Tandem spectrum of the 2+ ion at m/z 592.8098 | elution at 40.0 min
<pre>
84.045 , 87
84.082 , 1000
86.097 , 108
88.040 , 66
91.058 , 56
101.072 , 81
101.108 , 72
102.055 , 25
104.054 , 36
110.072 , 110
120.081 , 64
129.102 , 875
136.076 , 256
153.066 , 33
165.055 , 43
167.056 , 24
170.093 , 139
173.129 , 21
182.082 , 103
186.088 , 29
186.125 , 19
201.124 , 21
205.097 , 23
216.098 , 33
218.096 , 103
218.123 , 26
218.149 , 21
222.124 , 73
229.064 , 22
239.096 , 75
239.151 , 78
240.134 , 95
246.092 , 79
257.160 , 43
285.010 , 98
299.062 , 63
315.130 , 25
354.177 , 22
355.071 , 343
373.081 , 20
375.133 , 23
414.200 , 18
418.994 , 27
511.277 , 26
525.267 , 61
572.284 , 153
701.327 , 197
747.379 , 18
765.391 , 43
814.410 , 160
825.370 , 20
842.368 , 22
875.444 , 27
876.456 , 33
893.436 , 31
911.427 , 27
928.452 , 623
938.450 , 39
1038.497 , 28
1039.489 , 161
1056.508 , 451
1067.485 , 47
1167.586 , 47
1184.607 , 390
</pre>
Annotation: 84.045 [imm E-H2O] | 84.082 [imm K-NH3] | 86.097 [imm L/I] | 101.072 [imm Q] | 101.108 [a1] | 102.055 [imm E] | 136.076 [imm Y] | 182.082 [y1] | 239.151 [b2-H2O] | 240.134 [b2-NH3] | 257.160 [b2] | 354.177 [b3-NH3] | 572.284 [y4] | 701.327 [y5] | 814.410 [y6] | 911.427 [y7-NH3] | 928.452 [y7] | 1038.497 [y8-H2O] | 1039.489 [y8-NH3] | 1056.508 [y8] | 1184.607 [parent]
Top candidate: KQNLEAYRY [high]
Calculated monoisotopic mass: 1183.5986 Da; Error: +5.5 ppm; Cleavages seen: 6 of 8; From protein: Peregrin (BRPF1, P55201); Location: 679-687; Protein's organism: Homo sapiens; Order not fixed by the main ion series: A6-R8

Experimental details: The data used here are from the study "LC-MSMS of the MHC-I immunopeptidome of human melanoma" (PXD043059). Sample species: Homo sapiens. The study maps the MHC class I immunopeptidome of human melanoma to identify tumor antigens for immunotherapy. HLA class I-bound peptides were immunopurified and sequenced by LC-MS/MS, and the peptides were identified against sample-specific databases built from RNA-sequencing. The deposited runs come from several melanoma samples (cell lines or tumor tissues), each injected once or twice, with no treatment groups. The sample: extract: MHC class I immunoprecipitated peptides. Digestion protocol: none (no protease). Acquired on orbitrap.